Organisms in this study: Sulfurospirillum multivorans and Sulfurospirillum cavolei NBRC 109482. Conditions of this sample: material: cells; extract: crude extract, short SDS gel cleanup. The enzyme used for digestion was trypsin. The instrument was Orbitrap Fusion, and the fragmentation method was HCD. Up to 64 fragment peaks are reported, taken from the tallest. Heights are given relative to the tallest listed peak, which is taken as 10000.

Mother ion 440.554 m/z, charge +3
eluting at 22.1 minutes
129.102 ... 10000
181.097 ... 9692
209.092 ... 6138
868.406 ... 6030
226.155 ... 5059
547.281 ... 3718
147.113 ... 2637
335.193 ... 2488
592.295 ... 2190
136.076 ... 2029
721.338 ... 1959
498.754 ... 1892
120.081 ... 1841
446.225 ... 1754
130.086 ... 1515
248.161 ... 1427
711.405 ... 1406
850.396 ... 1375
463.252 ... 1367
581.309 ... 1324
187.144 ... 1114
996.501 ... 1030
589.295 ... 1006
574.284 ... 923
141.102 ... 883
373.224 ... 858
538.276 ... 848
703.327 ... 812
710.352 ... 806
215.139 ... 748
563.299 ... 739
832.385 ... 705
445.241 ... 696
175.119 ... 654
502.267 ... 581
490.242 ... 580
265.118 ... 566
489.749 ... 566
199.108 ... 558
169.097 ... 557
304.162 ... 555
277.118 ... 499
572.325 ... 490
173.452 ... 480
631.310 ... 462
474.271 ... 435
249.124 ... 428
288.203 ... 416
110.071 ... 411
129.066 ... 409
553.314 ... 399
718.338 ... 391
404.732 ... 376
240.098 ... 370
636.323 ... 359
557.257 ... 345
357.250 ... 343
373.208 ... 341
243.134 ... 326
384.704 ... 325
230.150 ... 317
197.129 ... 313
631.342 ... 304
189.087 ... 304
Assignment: EPPKFEEQSTK
Certainty: 99%
Other possibilities: n/a
PTMs: none; Formula: C58H90N14O21; Explained intensity: 70%; Bonds covered: 9 of 10; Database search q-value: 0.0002; Neutral mass: 1318.640 Da; Stretches of unproven order: E1-P2
What each peak is:
120.081 → imm(F)
129.102 → y1-H2O
130.086 → y1-NH3
147.113 → y1
189.087 → int(ST)
199.108 → a2
209.092 → b2-H2O
226.155 → int(PK)
230.150 → y2-H2O
248.161 → y2
249.124 → int(FE-CO)
277.118 → int(FE)
335.193 → y3
373.224 → int(PKF)
445.241 → y4-H2O
446.225 → y4-NH3
463.252 → y4
489.749 → y8-H2O^2+
490.242 → y8-NH3^2+
498.754 → y8^2+
502.267 → int(PKFE)
538.276 → y9-H2O^2+
547.281 → y9^2+
574.284 → y5-H2O
581.309 → b5-H2O
592.295 → y5
631.310 → int(PKFEE)
703.327 → y6-H2O
710.352 → b6-H2O
721.338 → y6
850.396 → y7-H2O
868.406 → y7
996.501 → y8